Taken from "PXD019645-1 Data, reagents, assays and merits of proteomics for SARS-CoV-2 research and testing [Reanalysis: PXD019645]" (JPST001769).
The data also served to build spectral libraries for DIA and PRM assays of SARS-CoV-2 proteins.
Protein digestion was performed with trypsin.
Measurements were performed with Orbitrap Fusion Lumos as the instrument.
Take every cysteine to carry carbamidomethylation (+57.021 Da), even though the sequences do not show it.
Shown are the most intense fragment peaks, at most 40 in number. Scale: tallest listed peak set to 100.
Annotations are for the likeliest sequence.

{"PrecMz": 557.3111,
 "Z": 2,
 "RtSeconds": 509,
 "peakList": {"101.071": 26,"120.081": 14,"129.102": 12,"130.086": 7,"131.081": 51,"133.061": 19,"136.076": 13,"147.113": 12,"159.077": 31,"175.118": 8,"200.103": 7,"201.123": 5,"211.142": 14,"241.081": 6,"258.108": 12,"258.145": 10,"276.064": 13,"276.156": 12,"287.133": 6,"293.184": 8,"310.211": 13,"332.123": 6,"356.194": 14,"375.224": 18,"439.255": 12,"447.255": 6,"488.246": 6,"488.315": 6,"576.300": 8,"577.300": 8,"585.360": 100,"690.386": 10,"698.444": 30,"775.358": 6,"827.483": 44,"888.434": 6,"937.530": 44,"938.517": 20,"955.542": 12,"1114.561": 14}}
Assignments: 147.11 = y1 +K, 276.16 = y2 +E, 375.22 = y3 +V, 585.36 = y5 +PL, 293.18 = y5++, 698.44 = y6 +L, 827.48 = y7 +E, 955.54 = y8 +Q, 159.08 = b2 +SA, 287.13 = b3 +Q, 129.10 = y1-H2O, 130.09 = y1-NH3, 258.15 = y2-H2O, 937.53 = y8-H2O, 938.52 = y8-NH3, 131.08 = a2, 200.10 = int AQ, 211.14 = int LP, 258.11 = int QE, 310.21 = int PLV, 439.26 = int PLVE, 101.07 = imm(Q)
Candidates: {"SAQELPLVEK": "99%"}
Theoretical neutral mass: 1112.6077 Da
Error: -0.1 ppm
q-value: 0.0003
Observed mass: 1112.608 Da
Stretches of unproven order: S1-A2, P6-L7